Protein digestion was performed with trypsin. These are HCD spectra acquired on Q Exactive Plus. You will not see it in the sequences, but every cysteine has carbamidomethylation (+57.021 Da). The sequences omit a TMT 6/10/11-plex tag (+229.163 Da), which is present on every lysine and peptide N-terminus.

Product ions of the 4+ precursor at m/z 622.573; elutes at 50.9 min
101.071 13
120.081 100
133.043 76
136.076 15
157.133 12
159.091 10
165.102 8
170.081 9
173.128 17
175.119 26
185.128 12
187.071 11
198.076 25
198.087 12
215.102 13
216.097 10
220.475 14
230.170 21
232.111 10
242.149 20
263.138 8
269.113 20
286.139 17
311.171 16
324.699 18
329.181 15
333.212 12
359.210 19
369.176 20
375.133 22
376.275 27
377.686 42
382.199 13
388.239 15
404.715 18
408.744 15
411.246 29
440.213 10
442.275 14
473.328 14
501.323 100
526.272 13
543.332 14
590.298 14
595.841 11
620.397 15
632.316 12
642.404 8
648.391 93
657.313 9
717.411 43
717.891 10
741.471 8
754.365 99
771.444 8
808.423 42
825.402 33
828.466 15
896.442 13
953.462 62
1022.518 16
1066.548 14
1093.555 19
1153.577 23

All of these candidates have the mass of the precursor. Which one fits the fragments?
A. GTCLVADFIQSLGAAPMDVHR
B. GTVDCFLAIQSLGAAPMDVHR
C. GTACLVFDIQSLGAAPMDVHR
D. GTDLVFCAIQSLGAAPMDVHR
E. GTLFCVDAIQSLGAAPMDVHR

E, which is GTLFCVDAIQSLGAAPMDVHR.

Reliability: confident
Peak assignments:
mz,ion
101.071,immonium Q
120.081,immonium F
133.043,immonium C(cam)
157.133,int AI-CO
175.119,y1
185.128,int AI
187.071,int DA
198.087,int QS-H2O
215.102,int VD
216.097,int QS
230.170,intact tag
242.149,int IQ
286.139,int VDA
311.171,int IQS-H2O
329.181,int IQS
369.176,y6-NH3++
375.133,int CVD
377.686,y6++
388.239,b2
411.246,y3
440.213,y8-NH3++
473.328,a3
501.323,b3
526.272,y4
620.397,a4
632.316,y12-H2O++
648.391,b4
657.313,y5
754.365,y6
808.423,b5
825.402,y7
896.442,y8
953.462,y9
1022.518,b7
1066.548,y10
1093.555,b8
1153.577,y11